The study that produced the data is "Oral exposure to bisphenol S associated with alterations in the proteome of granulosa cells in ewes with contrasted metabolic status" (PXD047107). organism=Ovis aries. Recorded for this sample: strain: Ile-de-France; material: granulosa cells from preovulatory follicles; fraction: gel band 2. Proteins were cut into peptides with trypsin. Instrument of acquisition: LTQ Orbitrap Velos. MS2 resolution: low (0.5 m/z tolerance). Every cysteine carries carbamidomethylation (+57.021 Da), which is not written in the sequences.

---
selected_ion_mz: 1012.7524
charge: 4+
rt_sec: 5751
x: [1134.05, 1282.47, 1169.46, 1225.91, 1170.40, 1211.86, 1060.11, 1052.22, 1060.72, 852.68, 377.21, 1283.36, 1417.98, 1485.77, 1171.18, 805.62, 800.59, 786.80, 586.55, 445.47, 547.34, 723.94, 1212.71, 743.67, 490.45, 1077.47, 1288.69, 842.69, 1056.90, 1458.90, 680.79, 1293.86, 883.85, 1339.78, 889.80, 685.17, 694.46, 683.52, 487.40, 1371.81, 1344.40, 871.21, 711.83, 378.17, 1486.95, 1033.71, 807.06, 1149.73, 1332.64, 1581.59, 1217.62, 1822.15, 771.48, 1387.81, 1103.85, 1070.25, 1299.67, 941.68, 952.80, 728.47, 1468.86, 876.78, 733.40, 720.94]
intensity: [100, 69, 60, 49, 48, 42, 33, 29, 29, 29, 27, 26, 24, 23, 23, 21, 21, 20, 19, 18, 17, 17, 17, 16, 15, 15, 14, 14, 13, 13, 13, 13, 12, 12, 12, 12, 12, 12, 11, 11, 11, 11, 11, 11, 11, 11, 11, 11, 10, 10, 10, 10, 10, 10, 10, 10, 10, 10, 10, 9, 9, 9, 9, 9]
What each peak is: 377.21: b3 | 487.40: y4 | 490.45: b4 | 547.34: b5 | 586.55: y5 | 852.68: y7 | 871.21: y14²⁺ | 952.80: y15²⁺ | 1060.11: y17²⁺ | 1134.05: y18²⁺ | 1169.46: y19²⁺ | 1211.86: y10 | 1212.71: y10+i | 1225.91: y20²⁺ | 1282.47: y21²⁺ | 1371.81: y11 | 1458.90: b25-H2O²⁺ | 1485.77: b13 | 1486.95: b13+i
Assignment: FNDLGEENFQGLVLIAFSQYLQQCPFDEHVKLVK and a sodium ion in place of a proton (+21.982 Da), position not fixed by the fragments
Confidence in the match: highly likely
Next best: none
Neutral mass: 4046.980 Da